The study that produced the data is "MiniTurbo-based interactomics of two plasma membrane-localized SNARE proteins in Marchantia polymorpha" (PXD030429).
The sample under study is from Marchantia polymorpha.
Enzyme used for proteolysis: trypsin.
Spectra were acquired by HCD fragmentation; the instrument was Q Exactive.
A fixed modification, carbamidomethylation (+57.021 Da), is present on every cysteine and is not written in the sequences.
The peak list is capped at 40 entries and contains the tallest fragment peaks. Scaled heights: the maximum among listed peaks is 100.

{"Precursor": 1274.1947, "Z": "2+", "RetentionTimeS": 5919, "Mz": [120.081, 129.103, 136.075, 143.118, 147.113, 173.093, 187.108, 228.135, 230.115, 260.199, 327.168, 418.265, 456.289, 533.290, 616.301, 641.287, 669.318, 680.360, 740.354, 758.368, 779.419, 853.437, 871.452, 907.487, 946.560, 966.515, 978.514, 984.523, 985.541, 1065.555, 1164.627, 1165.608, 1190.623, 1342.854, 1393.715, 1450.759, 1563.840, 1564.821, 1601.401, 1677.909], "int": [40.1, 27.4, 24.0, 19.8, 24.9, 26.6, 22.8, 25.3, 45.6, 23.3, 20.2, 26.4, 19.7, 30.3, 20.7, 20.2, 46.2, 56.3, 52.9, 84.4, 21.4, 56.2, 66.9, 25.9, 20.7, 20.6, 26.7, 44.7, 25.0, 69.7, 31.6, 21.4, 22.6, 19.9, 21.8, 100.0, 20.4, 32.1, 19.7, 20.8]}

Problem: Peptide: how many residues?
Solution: Residue count: 26.

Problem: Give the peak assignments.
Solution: {"1450.759": "y14", "758.368": "b9", "1065.555": "y10", "871.452": "b10", "680.360": "y6", "853.437": "b10-H2O", "740.354": "b9-H2O", "669.318": "b8-H2O", "230.115": "b3", "984.523": "b11", "120.081": "imm(F)", "1164.627": "y11", "533.290": "y5", "129.103": "y1-H2O", "978.514": "y9", "418.265": "y4", "907.487": "y8", "228.135": "internal QV", "147.113": "y1", "260.199": "y2", "187.108": "internal VS", "1393.715": "y13", "779.419": "y7", "616.301": "b7", "966.515": "b11-H2O", "1563.840": "y15"}

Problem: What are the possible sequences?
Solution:
1. SAAVSEAAALLLGTQVSAQVFDSAIK (0.90)

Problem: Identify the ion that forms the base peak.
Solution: m/z 1450.759 = y14; the last 14 residues (GTQVSAQVFDSAIK), charge 1+.

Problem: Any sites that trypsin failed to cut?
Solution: None present.

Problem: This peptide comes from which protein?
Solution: EF-hand domain-containing protein (AXG93_2953s1030, A0A176WMY0), residues 48 to 73.

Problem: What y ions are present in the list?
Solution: y1, y2, y4, y5, y6, y7, y8, y9, y10, y11, y13, y14 and y15.